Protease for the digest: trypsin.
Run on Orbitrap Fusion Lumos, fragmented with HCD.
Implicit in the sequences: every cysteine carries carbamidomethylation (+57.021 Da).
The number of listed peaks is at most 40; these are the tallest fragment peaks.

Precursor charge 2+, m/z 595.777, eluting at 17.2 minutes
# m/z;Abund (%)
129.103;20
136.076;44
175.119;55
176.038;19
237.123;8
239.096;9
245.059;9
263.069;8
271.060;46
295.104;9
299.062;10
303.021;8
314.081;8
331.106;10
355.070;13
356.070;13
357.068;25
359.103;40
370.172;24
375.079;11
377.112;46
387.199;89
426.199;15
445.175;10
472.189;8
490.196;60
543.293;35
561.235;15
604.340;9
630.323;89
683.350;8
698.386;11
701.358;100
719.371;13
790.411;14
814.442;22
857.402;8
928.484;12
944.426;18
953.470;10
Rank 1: [Formyl]-M[Oxidation]SNLASGVPDR (confidence 90%)
Calculated monoisotopic mass: 1189.5397 Da | Matched intensity: 67% | Bond coverage: 8 of 10 | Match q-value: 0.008
Annotated peaks:
* 175.119 = y1
* 176.038 = b1
* 245.059 = b2-H2O
* 263.069 = b2
* 359.103 = b3-H2O
* 370.172 = y3-NH3
* 377.112 = b3
* 387.199 = y3
* 426.199 = b4-CH4SO
* 472.189 = b4-H2O
* 490.196 = b4
* 543.293 = y5
* 561.235 = b5
* 630.323 = y6
* 683.350 = y7-H2O
* 701.358 = y7
* 814.442 = y8
* 928.484 = y9